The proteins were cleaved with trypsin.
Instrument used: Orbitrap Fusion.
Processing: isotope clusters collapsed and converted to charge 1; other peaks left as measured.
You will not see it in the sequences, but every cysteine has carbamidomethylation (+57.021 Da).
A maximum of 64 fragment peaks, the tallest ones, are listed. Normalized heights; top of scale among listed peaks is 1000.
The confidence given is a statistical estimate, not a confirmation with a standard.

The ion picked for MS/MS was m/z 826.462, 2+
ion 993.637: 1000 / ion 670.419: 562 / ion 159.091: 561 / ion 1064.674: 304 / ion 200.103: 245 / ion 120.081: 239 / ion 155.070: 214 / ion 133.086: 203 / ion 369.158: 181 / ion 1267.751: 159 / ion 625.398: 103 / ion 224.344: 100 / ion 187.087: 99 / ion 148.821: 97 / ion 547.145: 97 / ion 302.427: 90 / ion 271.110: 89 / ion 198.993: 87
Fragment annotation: 159.091 (imm(W)), 200.103 (b2), 369.158 (b3-NH3), 670.419 (y6), 993.637 (y9), 1064.674 (y10)
Proposed peptide: QAWSDAPLLPIATLR [90%]
PTMs: none; Theoretical neutral mass: 1650.9093 Da; Intensity explained: 64%; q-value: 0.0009; Residues whose order the peaks leave open: Q1-A2, W3-D5, P7-L9, P10-R15